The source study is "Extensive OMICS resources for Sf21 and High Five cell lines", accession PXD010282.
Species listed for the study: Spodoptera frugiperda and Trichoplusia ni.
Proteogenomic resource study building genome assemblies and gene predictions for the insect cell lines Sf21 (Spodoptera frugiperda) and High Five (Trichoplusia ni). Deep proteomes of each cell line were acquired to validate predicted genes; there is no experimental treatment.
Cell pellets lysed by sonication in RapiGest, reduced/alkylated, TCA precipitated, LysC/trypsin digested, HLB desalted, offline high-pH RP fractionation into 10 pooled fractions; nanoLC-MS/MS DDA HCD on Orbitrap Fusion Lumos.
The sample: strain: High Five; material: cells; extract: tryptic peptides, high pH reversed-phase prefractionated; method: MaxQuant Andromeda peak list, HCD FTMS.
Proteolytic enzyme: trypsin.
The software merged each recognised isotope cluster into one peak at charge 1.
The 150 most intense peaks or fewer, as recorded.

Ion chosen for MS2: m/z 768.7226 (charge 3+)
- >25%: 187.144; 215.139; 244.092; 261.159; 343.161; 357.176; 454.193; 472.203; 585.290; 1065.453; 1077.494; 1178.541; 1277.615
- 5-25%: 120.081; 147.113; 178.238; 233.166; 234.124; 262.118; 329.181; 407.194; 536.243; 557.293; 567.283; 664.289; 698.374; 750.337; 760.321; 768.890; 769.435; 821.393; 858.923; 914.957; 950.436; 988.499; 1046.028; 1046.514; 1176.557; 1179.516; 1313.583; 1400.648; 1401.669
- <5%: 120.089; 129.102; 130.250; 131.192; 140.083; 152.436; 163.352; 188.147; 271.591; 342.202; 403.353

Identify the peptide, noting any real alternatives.
TLNFLTTLSHVDQGIQEMEK
Chance of being right: 99%

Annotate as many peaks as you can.
120.08 is immonium F | 129.10 is y1-H2O | 147.11 is y1 | 187.14 is a2 | 188.15 is a2 M+1 | 215.14 is b2 | 329.18 is b3 | 343.16 is int(VDQ) | 407.19 is y3 | 536.24 is y4 | 664.29 is y5 | 914.96 is y16++ | 988.50 is y17++ | 1077.49 is y9 | 1176.56 is y10 | 1400.65 is y12

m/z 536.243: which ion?
m/z 536.243 = y4; the last 4 residues (EMEK), charge 1+.

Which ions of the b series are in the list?
b2 and b3.

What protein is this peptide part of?
GPI ethanolamine phosphate transferase 1 (LOC113496512, A0A7E5VTG0, Trichoplusia ni), residues 373 to 392.

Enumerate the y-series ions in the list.
y1, y3, y4, y5, y9, y10, y12, y16 and y17.